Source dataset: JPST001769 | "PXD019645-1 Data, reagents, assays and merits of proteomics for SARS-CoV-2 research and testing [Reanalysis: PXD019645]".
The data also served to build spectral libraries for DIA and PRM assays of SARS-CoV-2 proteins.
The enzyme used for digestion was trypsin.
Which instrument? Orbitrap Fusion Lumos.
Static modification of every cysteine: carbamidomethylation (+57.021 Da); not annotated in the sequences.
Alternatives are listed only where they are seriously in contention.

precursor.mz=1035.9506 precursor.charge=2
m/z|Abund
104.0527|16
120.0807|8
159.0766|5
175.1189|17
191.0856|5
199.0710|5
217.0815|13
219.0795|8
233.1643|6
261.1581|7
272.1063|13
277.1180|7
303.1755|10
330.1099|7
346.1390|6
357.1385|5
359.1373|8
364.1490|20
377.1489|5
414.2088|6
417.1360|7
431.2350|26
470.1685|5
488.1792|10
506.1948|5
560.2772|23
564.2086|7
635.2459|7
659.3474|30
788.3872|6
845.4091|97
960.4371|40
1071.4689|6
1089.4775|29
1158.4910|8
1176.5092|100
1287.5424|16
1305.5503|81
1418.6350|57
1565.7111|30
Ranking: {"ASMSEFLESEDGEVEQQR": "high, 99%"}
PTMs: none | Chemical formula: C84H131N23O36S | Monoisotopic mass: 2069.8848 Da | Matched intensity: 96% | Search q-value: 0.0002 | Stretches of unproven order: A1-S2, M3-S4
Annotation:
175.1189,y1 +R
303.1755,y2 +Q
431.2350,y3 +Q
560.2772,y4 +E
659.3474,y5 +V
788.3872,y6 +E
845.4091,y7 +G
960.4371,y8 +D
1089.4775,y9 +E
1176.5092,y10 +S
1305.5503,y11 +E
1418.6350,y12 +L
1565.7111,y13 +F
159.0766,b2 +AS
377.1489,b4 +MS
506.1948,b5 +E
414.2088,y3-NH3
1071.4689,y9-H2O
1158.4910,y10-H2O
1287.5424,y11-H2O
272.1063,b3-H2O
359.1373,b4-H2O
488.1792,b5-H2O
635.2459,b6-H2O
191.0856,internal SM-CO
199.0710,internal SE-H2O
217.0815,internal SE
219.0795,internal SM
233.1643,internal FL-CO
261.1581,internal FL
277.1180,internal EF
346.1390,internal SEF-H2O
364.1490,internal SEF
104.0527,imm M
120.0807,imm F